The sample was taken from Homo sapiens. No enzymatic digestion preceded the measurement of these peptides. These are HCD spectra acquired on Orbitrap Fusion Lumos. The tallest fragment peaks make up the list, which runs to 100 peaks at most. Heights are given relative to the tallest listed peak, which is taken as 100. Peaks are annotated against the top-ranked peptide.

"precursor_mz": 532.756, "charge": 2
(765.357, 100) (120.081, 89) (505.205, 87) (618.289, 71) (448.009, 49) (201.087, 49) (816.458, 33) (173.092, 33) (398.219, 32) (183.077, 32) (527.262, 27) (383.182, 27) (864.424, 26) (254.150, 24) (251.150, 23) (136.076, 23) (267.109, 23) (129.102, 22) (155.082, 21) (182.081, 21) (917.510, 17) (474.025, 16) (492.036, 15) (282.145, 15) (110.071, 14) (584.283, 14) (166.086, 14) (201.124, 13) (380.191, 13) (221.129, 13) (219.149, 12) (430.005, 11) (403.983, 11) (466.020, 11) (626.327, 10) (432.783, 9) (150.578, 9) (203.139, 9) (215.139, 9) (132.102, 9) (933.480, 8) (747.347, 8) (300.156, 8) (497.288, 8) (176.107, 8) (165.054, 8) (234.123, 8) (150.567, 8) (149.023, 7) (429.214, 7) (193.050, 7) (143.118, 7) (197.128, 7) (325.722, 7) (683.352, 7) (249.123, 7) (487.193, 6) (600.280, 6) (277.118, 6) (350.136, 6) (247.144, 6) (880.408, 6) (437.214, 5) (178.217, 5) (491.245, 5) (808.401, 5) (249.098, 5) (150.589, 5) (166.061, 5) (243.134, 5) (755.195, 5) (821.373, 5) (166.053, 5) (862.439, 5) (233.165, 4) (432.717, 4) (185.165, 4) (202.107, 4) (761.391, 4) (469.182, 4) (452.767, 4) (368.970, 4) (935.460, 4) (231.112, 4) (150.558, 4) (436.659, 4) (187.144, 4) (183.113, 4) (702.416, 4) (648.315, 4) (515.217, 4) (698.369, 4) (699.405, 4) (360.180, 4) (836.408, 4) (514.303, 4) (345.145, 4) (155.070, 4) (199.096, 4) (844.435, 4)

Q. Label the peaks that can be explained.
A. 182.08 = y1; 505.21 = y4; 618.29 = y5; 765.36 = y6; 383.18 = y6++; 864.42 = y7; 432.72 = y7++; 935.46 = y8; 201.09 = b2; 300.16 = b3; 350.14 = y3-H2O; 487.19 = y4-H2O; 600.28 = y5-H2O; 747.35 = y6-H2O; 183.08 = b2-H2O; 282.15 = b3-H2O; 429.21 = b4-H2O; 808.40 = b7-H2O; 173.09 = a2; 219.15 = int(VF-CO); 247.14 = int(VF); 249.10 = int(HE-H2O); 251.15 = int(IH); 267.11 = int(HE); 380.19 = int(IHE); 398.22 = int(FIH); 437.21 = int(IHEG); 497.29 = int(VFIH); 527.26 = int(FIHE); 110.07 = imm. H; 120.08 = imm. F; 136.08 = imm. Y

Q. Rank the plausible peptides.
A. EAVFIHEGY
Confidence in the match: 99%

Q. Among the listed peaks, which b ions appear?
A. b2 and b3.